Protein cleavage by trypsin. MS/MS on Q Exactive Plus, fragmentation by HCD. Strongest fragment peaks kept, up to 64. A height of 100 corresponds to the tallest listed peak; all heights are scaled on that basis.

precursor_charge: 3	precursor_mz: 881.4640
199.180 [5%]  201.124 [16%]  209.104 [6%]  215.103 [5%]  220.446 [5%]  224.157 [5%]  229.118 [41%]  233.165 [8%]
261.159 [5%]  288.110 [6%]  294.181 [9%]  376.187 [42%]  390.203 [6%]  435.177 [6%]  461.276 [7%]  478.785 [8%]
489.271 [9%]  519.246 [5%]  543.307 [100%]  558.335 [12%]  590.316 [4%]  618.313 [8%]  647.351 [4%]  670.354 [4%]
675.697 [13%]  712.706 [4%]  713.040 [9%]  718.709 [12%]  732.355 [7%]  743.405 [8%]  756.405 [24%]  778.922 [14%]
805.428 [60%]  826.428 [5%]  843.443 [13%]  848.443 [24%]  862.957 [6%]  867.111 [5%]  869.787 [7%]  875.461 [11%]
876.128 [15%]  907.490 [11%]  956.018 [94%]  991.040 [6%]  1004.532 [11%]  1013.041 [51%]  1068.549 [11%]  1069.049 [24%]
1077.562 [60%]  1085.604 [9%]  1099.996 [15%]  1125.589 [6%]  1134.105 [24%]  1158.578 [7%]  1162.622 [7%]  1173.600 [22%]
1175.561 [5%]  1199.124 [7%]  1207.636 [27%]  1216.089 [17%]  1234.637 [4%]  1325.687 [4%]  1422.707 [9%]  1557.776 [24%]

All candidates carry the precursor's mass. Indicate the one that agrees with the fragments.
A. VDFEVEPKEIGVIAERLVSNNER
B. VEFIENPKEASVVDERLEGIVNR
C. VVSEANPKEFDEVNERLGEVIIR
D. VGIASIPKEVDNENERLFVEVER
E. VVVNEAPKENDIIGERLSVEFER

Option B, VEFIENPKEASVVDERLEGIVNR. b and y ions matched: 2 for A, 20 for B, 1 for C, 1 for D and 1 for E.

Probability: 0.99
Peak identities: y9(2+) at 543.307, y17(2+) at 956.018, y21(3+) at 805.428, y19(2+) at 1077.562, y18(2+) at 1013.041, b3 at 376.187, b2 at 229.118, y21(2+) at 1207.636, y22(3+) at 848.443, b14 at 1557.776, y20(3+) at 756.405, y20(2+) at 1134.105, y19-NH3(2+) at 1069.049, a2 at 201.124, y14(2+) at 778.922, y15(2+) at 843.443, y5 at 558.335, y18-NH3(2+) at 1004.532, y16(2+) at 907.490, prec-H2O(3+) at 875.461, b4 at 489.271, y9 at 1085.604, y13(2+) at 743.405, b5 at 618.313, internal FI-CO at 233.165, y8(2+) at 478.785, b6 at 732.355, y21-NH3(2+) at 1199.124, a4 at 461.276, y20-NH3(2+) at 1125.589, internal EFI at 390.203, internal EFIE at 519.246, internal VD at 215.103, internal FI at 261.159, a5 at 590.316, b22(2+) at 1234.637, y6-NH3 at 670.354